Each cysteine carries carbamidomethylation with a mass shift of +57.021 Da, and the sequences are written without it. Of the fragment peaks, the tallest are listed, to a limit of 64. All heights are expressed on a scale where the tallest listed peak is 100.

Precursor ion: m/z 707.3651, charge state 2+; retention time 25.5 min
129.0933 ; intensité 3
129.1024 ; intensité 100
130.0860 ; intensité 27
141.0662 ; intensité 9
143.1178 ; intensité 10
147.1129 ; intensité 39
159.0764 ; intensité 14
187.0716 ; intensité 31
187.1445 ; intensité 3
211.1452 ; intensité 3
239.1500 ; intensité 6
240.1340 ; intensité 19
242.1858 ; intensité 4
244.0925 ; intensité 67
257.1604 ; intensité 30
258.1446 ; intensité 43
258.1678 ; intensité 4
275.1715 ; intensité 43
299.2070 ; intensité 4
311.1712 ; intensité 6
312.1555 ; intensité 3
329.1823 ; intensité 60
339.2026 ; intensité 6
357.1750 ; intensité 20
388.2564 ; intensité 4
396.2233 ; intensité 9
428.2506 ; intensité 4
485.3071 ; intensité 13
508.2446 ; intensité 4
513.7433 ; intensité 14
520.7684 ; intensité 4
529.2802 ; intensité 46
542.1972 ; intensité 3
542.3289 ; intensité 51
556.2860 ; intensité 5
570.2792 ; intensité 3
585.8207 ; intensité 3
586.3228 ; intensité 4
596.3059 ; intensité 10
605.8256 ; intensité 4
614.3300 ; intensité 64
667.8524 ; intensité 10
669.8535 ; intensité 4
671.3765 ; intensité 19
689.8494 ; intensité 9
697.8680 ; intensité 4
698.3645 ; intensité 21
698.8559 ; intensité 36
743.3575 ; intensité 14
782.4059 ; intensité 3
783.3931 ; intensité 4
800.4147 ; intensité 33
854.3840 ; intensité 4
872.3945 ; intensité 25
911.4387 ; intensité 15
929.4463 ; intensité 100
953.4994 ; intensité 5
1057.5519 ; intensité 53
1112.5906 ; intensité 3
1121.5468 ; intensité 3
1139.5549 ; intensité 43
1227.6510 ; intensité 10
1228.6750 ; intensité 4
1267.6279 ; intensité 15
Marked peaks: 147.1129 = y1+ +K, 275.1715 = y2+ +Q, 388.2564 = y3+ +L, 485.3071 = y4+ +P, 542.3289 = y5+ +G, 671.3765 = y6+ +E, 800.4147 = y7+ +E, 929.4463 = y8+ +E, 1057.5519 = y9+ +K, 529.2802 = y9++, 585.8207 = y10++ +L, 1227.6510 = y11+ +G, 614.3300 = y11++, 187.0716 = b2+ +GE, 244.0925 = b3+ +G, 357.1750 = b4+ +L, 743.3575 = b7+ +KEE, 872.3945 = b8+ +E, 513.7433 = b10++ +GP, 1139.5549 = b11+ +L, 570.2792 = b11++, 1267.6279 = b12+ +Q, 129.1024 = y1-H2O+, 130.0860 = y1-NH3+, 257.1604 = y2-H2O+, 258.1446 = y2-NH3+, 782.4059 = y7-H2O+, 783.3931 = y7-NH3+, 911.4387 = y8-H2O+, 520.7684 = y9-NH3++, 605.8256 = y11-NH3++, 669.8535 = y12-H2O++, 596.3059 = b6-H2O+, 854.3840 = b8-H2O+, 1121.5468 = b11-H2O+, 159.0764 = a2+, 329.1823 = a4+, 698.3645 = prec-H2O++, 698.8559 = prec-NH3++, 211.1452 = int(PL), 242.1858 = int(LK), 299.2070 = int(GLK), 339.2026 = int(PLQ), 396.2233 = int(GPLQ), 428.2506 = int(EGLK), 586.3228 = y10++ iso1
Rank 1: GEGLKEEEGPLQK
Estimated probability: 0.99
Molecular formula: C60H100N16O23 | Mass error: +0.7 ppm | Matched intensity: 91% | Cleavages seen: 11 of 12 | Protein match: Filensin (BFSP1, Q06002) | Neutral mass: 1412.716 Da

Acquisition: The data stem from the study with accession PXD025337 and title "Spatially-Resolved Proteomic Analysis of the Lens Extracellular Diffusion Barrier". Taxon: Bos taurus. Sample conditions: material: lens cortex (laser capture microdissected). The sample was digested using trypsin. MS instrument: Q Exactive Plus | fragmentation: HCD.